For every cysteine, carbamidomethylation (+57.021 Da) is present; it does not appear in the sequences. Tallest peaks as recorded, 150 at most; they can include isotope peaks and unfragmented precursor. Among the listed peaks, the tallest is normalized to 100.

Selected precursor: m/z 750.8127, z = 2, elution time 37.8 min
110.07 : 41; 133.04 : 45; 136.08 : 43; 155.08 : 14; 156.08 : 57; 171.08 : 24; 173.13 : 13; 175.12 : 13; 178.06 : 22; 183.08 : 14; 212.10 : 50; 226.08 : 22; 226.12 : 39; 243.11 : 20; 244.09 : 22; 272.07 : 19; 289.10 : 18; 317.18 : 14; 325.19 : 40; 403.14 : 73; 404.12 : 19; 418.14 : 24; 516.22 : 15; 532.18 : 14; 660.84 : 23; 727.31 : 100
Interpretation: NECQEIPNICSH [firm]
Mods: only the fixed ones | Molecular formula: C59H93N19O23S2 | Precursor error: -1.6 ppm | Backbone bonds with an ion: 8 of 11 | Source protein: Fibrillin-1 (FBN1, P35555) | Residues: 1851-1862 | Protein's organism: Homo sapiens | Measured neutral mass: 1499.611 Da | Specificity: one end was not made by the enzyme | Residues the ladder does not order: N1-E2, E5-I6, P7-N8
Fragment annotation:
156.08 y1
243.11 y2
403.14 y3
516.22 y4
727.31 y6
244.09 b2
404.12 b3
532.18 b4
226.08 b2-H2O
212.10 int PN
289.10 int CQ
325.19 int IPN
418.14 int ECQ
110.07 immonium H
133.04 immonium C(cam)

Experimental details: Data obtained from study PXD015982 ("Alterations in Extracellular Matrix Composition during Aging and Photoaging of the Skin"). The sample was obtained from Homo sapiens. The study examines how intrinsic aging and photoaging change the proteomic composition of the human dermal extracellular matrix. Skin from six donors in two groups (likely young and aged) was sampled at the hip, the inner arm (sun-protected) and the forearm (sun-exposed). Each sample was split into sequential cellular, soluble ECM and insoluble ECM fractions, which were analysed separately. Sample conditions: material: skin, hip. Digestion protease: trypsin. Which instrument? LTQ Orbitrap Velos.